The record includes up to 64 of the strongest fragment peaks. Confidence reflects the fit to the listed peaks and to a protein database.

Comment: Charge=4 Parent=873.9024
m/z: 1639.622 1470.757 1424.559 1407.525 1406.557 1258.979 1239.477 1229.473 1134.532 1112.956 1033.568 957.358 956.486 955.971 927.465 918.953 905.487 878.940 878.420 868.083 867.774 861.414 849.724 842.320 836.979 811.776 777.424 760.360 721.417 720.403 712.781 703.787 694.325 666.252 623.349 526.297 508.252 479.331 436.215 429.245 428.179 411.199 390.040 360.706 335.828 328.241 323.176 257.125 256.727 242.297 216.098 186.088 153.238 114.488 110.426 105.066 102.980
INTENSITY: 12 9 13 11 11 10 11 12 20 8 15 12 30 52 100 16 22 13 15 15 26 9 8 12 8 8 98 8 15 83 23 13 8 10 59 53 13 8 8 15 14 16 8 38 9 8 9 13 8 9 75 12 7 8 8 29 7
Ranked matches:
1. SQPSAGDGNQDDGPQQGPPQQGGQQQQGPPPPQGK	strong, 90%
Calculated mass: 3491.5686 Da; Mass error: +3.4 ppm; Matched intensity: 60%; Neutral mass: 3491.580 Da; Order not fixed by the main ion series: S1-Q2, P3-G13, P14-Q16, P19-Q26, P32-K35
Interpreted peaks:
  927.465 y18²⁺
  777.424 y8
  720.403 y7
  216.098 b2
  623.349 y6
  526.297 y5
  955.971 y19²⁺
  360.706 y7²⁺
  905.487 y9
  918.953 y18-NH3²⁺
  411.199 int(GPQQ)
  429.245 y4
  428.179 int(PSAGD)
  508.252 int(PQQGP)
  257.125 int(QQ)
  878.940 y17²⁺
  1229.473 b13
  186.088 int(QG)

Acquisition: Source organism: Homo sapiens. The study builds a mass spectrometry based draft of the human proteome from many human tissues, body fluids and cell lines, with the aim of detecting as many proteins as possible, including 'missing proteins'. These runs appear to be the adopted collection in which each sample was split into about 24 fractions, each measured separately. Fragmentation = HCD.